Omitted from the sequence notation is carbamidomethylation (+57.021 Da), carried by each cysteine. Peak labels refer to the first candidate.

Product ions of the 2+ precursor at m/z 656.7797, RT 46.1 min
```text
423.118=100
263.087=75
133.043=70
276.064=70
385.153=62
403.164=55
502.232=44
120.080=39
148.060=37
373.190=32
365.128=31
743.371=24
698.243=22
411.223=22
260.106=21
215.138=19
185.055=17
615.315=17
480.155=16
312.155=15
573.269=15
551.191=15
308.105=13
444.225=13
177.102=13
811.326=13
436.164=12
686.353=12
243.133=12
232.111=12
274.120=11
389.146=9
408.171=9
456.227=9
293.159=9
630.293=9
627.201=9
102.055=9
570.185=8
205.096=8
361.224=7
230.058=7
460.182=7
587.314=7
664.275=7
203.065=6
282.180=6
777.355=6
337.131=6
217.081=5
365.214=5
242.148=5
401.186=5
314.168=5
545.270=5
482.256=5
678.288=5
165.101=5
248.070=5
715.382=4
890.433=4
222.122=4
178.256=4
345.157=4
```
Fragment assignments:
148.060	y1+ +E
263.087	y2+ +D
423.118	y3+ +C
570.185	y4+ +F
627.201	y5+ +G
698.243	y6+ +A
811.326	y7+ +L
243.133	b2+ +EI
403.164	b3+ +C
502.232	b4+ +V
615.315	b5+ +L
686.353	b6+ +A
743.371	b7+ +G
890.433	b8+ +F
385.153	b3-H2O+
102.055	a1+
215.138	a2+
715.382	a7+
177.102	internal GF-CO
205.096	internal GF
232.111	internal CV-CO
242.148	internal LAG
248.070	internal CD-CO
260.106	internal CV
274.120	internal IC
276.064	internal CD
308.105	internal FC
365.128	internal GFC
373.190	internal ICV
436.164	internal AGFC
444.225	internal CVLA
480.155	internal GFCD
120.080	Imm-F
133.043	Imm-C(cam)
Suggested sequence: EICVLAGFCDE
Certainty: confident, 99%
Calculated mass: 1311.5475 Da
Precursor error: -2.0 ppm
Share of listed intensity explained: 79%
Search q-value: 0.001
From protein: Prosaposin (PSAP, P26779)
Protein positions: 264-274
Precursor neutral mass: 1311.545 Da
Residues whose order the peaks leave open: E1-I2

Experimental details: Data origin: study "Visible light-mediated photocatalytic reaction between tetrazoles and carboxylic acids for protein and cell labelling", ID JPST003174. Proteolysis was carried out with trypsin. The fragmentation method was HCD.